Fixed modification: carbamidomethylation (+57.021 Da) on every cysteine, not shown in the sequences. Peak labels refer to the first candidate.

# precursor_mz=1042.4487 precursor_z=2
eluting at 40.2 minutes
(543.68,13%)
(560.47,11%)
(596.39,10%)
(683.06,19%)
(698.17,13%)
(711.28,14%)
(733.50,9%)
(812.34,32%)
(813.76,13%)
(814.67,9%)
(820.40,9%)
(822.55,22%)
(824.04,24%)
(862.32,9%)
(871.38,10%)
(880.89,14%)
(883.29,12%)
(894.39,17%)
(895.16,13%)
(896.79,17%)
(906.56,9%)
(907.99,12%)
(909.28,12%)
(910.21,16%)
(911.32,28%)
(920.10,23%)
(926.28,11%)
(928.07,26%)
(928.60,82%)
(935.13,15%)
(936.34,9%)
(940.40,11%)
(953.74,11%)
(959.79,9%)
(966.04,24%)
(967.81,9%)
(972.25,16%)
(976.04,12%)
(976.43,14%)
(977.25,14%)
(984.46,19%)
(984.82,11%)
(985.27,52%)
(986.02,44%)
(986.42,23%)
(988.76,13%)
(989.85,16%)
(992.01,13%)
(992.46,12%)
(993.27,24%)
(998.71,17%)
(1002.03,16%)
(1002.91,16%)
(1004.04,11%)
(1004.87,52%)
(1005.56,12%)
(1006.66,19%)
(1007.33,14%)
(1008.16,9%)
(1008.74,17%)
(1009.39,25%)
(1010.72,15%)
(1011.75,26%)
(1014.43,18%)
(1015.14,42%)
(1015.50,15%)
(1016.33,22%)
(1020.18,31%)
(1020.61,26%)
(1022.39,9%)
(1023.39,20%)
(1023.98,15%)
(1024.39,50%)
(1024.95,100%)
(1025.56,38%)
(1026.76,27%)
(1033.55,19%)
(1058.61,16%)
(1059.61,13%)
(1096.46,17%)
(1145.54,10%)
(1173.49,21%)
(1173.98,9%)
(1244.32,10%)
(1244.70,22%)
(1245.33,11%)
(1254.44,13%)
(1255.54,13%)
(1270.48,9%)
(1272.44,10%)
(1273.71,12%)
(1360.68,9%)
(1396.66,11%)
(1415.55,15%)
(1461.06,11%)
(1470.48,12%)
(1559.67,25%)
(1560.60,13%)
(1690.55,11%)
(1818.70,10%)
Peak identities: y(5)+ (596.39), y(6)+ (711.28), y(7)+ (812.34), y(9)+ (1058.61), y(11)+ (1244.70), y(14)+ (1559.67), b(11)+ (1272.44), b(9)-NH3+ (1009.39), b(11)-H2O+ (1254.44), b(13)-H2O+ (1470.48), a(6)+ (698.17), a(8)+ (883.29), b(8)-NH3+ or y(8)-NH3+ (894.39), b(8)+ or y(8)+ (911.32), y(10)+ or b(10)+ (1173.49), p-H2O++ (1033.55), y(9)+ isotope (1059.61), b(11)-H2O+ isotope (1255.54), y(14)+ isotope (1560.60)
Best match: EHEESNNADFVTDYTNAK
Match probability: 0.90
Mods: none; Chemical formula: C87H126N24O36; Calculated mass: 2082.8767 Da; Error: +3.0 ppm; Bond coverage: 6 of 17; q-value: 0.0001; Observed mass: 2082.883 Da

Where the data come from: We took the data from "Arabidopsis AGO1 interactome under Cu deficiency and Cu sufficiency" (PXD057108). Sample from Arabidopsis thaliana. The study searches for proteins interacting with ARGONAUTE 1 (AGO1) in Arabidopsis seedlings grown under copper deficiency or copper sufficiency. Twin-Strep-tagged AGO1 complexes from independent transgenic lines were affinity purified and identified by tandem MS, with a TST-GFP line as a control for nonspecific binding. Sample details: strain: Col-0; material: seedlings; time: 12 days growth; extract: Strep-Tactin affinity purification of TST-AGO1 complexes. The protease used was trypsin. These are CID spectra acquired on Orbitrap Fusion. MS2 resolution: low (0.5 m/z tolerance).